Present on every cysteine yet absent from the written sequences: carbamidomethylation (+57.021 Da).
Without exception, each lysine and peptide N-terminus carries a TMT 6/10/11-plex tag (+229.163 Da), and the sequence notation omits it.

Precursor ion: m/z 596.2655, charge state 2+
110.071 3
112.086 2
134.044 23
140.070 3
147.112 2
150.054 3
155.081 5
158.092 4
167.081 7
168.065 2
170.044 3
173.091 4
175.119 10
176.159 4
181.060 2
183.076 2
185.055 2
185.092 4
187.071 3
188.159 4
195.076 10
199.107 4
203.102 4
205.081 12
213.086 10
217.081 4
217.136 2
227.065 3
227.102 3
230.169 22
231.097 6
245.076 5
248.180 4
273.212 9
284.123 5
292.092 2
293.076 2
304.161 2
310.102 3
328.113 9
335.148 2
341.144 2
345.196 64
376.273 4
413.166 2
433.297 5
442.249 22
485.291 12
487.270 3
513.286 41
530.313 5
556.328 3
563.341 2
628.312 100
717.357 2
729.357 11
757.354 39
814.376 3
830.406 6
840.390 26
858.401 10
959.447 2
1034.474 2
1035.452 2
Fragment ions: 134.044 y1, 187.071 y2-H2O, 203.102 internal-ET-CO, 205.081 y2, 213.086 internal-ET-H2O, 217.081 internal-DE-CO, 227.065 internal-DE-H2O, 230.169 intact tag, 231.097 internal-ET, 245.076 internal-DE, 284.123 internal-PAD, 345.196 b1, 413.166 internal-PADE, 442.249 b2, 485.291 a3, 513.286 b3, 628.312 b4, 729.357 a5, 757.354 b5, 830.406 a6, 840.390 b6-H2O, 858.401 b6
First choice: DPADETEAD (confidence 0.99)
PTMs: only the fixed ones; Formula: C45[13C]4H75N10[15N]O23; Backbone bonds with an ion: 8 of 8; From protein: Stathmin (STMN1, P16949); Protein positions: 141-149; Protein's organism: Homo sapiens; Observed mass: 1190.516 Da

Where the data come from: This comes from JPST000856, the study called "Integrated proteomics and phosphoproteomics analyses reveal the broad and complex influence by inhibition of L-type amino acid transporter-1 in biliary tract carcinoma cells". Sample species: Homo sapiens. Conditions of this sample: strain: KKU-100; material: biliary tract cancer cells; extract: whole proteome. Proteolysis: trypsin. Instrument: Q Exactive.